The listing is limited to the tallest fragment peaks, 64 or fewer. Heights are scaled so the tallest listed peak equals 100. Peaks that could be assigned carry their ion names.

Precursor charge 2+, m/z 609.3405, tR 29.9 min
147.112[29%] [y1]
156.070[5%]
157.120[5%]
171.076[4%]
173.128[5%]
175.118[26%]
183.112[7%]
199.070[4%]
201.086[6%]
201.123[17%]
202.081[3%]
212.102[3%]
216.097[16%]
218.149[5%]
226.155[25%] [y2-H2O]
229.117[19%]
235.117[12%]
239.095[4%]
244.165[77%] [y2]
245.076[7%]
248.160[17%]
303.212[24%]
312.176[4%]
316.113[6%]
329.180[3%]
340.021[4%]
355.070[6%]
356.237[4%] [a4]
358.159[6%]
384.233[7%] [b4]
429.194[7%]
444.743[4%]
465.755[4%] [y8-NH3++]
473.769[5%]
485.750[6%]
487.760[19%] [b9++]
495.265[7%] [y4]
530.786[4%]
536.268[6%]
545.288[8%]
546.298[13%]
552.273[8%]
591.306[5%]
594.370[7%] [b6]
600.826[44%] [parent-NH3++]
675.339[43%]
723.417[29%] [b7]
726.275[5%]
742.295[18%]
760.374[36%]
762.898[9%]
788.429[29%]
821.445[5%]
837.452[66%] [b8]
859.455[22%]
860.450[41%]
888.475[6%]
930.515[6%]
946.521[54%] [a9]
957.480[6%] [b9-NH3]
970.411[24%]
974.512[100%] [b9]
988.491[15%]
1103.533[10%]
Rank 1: RGGIPIENHPK - 98%
PTMs: none
Calculated monoisotopic mass: 1216.6677 Da
Matched intensity: 46%
Precursor neutral mass: 1216.666 Da

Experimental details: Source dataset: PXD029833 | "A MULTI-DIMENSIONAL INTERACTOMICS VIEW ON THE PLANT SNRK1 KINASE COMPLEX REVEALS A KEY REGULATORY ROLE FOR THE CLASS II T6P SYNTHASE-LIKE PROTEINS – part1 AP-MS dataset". The origin of the sample is Arabidopsis thaliana. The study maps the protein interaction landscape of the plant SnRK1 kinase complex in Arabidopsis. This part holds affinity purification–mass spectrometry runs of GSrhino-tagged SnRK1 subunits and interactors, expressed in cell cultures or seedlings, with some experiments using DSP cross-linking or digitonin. For digestion, trypsin was used.